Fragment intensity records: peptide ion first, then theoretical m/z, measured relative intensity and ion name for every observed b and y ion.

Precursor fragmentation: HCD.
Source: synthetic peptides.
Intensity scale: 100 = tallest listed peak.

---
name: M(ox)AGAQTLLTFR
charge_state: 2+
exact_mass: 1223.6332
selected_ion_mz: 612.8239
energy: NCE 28
mzs: [175.1190, 219.0798, 276.1013, 322.1874, 347.1384, 423.2350, 475.1969, 536.3191, 576.2446, 649.4032, 689.3287, 750.4509, 802.4128, 878.5094, 949.5466, 1006.5680, 1077.6051]
intensities: [8, 60, 23, 13, 23, 35, 10, 46, 1, 27, 4, 65, 4, 57, 29, 100, 21]
ann: ["y1", "b2", "b3", "y2", "b4", "y3", "b5", "y4", "b6", "y5", "b7", "y6", "b8", "y7", "y8", "y9", "y10"]

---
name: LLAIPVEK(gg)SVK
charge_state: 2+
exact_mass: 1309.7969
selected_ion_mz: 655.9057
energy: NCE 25
mzs: [227.1754, 298.2125, 411.2966, 450.7611, 507.3031, 542.8217, 599.3637, 704.3937, 803.4622, 900.5149, 1013.5990, 1084.6361]
intensities: [14, 47, 14, 13, 5, 3, 1, 1, 1, 100, 5, 13]
ann: ["b2", "b3", "b4", "y7++", "y8++", "y9++", "y10++", "y5", "y6", "y7", "y8", "y9"]

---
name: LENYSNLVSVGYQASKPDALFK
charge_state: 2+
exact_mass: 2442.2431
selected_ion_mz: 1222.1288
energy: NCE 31
mzs: [147.1128, 243.1339, 294.1812, 357.1768, 407.2653, 478.3024, 520.2402, 607.2722, 690.3821, 721.3151, 755.8986, 818.4771, 834.3992, 905.5091, 918.9963, 933.4677, 962.5124, 976.5462, 1044.0441, 1101.0656, 1176.5895, 1267.6681, 1324.6896, 1423.7579, 1510.7900, 1609.8584, 1722.9425, 1836.9855, 1924.0175]
intensities: [6, 13, 19, 29, 6, 23, 6, 3, 81, 16, 6, 16, 39, 19, 6, 16, 6, 23, 6, 10, 3, 13, 97, 29, 100, 39, 10, 10, 6]
ann: ["y1", "b2", "y2", "b3", "y3", "y4", "b4", "b5", "y6", "b6", "y14++", "y7", "b7", "y8", "y17++", "b8", "y18++", "y9", "y19++", "y20++", "b11", "y11", "y12", "y13", "y14", "y15", "y16", "y17", "y18"]

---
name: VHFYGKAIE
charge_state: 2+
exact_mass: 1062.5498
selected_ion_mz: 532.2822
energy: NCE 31
mzs: [148.0604, 237.1346, 261.1445, 366.6950, 384.2030, 402.2136, 460.2766, 482.7480, 517.2980, 547.2664, 680.3614, 732.3828, 803.4199, 827.4298]
intensities: [10, 100, 17, 5, 29, 12, 5, 48, 13, 6, 42, 5, 13, 39]
ann: ["y1", "b2", "y2", "b6++", "b3", "b7++", "y4", "y8++", "y5", "b4", "y6", "b6", "b7", "y7"]

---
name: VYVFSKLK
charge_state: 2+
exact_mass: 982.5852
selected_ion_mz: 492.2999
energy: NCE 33
mzs: [147.1128, 260.1969, 263.1390, 361.2340, 362.2074, 388.2918, 442.7657, 475.3239, 622.3923, 721.4607, 884.5240]
intensities: [8, 9, 66, 3, 5, 12, 7, 27, 73, 100, 39]
ann: ["y1", "y2", "b2", "y6++", "b3", "y3", "y7++", "y4", "y5", "y6", "y7"]

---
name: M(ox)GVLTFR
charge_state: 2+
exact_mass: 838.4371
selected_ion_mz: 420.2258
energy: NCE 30
mzs: [175.1190, 205.0641, 304.1326, 322.1874, 423.2350, 536.3191, 635.3875, 692.4090]
intensities: [11, 21, 26, 12, 39, 100, 17, 31]
ann: ["y1", "b2", "b3", "y2", "y3", "y4", "y5", "y6"]

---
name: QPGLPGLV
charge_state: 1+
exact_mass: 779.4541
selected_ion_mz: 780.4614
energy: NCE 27
mzs: [226.1186, 231.1703, 283.1401, 385.2445, 396.2242, 493.2769, 498.3286, 550.2984, 555.3501, 652.4028, 663.3824]
intensities: [2, 2, 2, 100, 22, 1, 3, 1, 3, 5, 8]
ann: ["b2", "y2", "b3", "y4", "b4", "b5", "y5", "b6", "y6", "y7", "b7"]

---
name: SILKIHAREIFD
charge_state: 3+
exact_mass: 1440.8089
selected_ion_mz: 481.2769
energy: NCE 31
mzs: [134.0448, 201.1234, 281.1132, 314.2074, 444.2221, 460.2954, 500.7642, 524.8167, 564.8116, 581.3588, 621.3537, 654.8929, 677.8957, 679.3409, 750.3781, 887.4370, 1000.5211, 1048.6262, 1128.6160]
intensities: [28, 33, 19, 4, 19, 4, 16, 37, 30, 33, 100, 7, 6, 11, 37, 48, 43, 2, 3]
ann: ["y1", "b2", "y2", "b3", "y7++", "b8++", "y8++", "b9++", "y9++", "b10++", "y10++", "b11++", "y11++", "y5", "y6", "y7", "y8", "b9", "y9"]